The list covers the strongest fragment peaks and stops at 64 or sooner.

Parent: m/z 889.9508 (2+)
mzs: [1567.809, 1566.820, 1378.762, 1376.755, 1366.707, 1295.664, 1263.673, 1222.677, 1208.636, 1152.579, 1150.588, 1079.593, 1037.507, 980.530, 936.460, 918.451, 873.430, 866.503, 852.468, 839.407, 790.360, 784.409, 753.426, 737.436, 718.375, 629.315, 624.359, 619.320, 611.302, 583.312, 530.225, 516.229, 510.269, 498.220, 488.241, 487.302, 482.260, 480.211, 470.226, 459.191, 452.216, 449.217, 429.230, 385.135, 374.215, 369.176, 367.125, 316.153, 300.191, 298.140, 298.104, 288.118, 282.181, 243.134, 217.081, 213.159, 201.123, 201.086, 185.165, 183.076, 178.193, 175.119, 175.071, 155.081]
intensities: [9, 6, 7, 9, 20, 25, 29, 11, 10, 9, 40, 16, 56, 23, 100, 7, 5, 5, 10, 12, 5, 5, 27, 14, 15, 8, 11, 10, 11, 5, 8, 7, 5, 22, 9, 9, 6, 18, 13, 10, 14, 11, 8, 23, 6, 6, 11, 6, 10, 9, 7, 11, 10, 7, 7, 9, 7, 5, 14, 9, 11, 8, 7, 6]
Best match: EAN(+0.98)SIIITPGYGLC(+57.02)AAK, 0.98
Calculated monoisotopic mass: 1777.8920 Da | Precursor mass error: -2.8 ppm | Cleavages seen: 9 of 16 | From protein: NAD(P) transhydrogenase, mitochondrial (NNT, Q13423)
What each peak is: {"155.081": "internal PG", "183.076": "b2-18", "201.086": "b2", "201.123": "y2-17", "288.118": "a3", "298.104": "b3-18", "385.135": "b4-18", "429.230": "internal N(+0.98)SII", "449.217": "y4", "498.220": "b5-18", "516.229": "b5", "611.302": "b6-18", "619.320": "y6", "629.315": "b6", "839.407": "y8", "936.460": "y9", "1037.507": "y10", "1150.588": "y11", "1263.673": "y12", "1376.755": "y13"}

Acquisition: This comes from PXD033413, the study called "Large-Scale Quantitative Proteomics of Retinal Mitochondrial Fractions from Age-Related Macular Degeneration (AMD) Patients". Sample organism: Homo sapiens. Recorded for this sample: material: retinal pigment epithelium, organelle-enriched fraction; clinical group: early AMD (Minnesota Grading System stage 2). Enzyme used for proteolysis: trypsin. The instrument was Orbitrap Fusion Lumos.